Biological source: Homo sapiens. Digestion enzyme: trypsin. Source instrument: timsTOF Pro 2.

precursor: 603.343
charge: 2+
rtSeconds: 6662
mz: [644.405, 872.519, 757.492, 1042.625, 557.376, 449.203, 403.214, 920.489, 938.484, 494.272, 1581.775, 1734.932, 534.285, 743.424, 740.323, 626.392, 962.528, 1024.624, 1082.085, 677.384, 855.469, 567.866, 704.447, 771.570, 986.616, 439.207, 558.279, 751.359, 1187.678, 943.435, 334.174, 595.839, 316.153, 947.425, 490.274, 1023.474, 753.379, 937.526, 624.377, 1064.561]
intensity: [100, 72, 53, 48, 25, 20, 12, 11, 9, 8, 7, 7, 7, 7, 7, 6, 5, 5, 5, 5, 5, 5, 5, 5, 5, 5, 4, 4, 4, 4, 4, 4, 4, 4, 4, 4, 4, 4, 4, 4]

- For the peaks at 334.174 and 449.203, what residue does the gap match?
  The step is 115.029; aspartate (D) has residue mass 115.027 and matches it.

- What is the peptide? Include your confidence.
  YGLDLSGLLVR 99%

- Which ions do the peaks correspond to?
  334.17 is b3 | 449.20 is b4 | 557.38 is y5 | 626.39 is y6-18 | 644.41 is y6 | 757.49 is y7 | 872.52 is y8 | 1042.63 is y10

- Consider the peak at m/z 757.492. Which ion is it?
  Identity of m/z 757.492: y7 - the last 7 residues (LSGLLVR), charge 1+.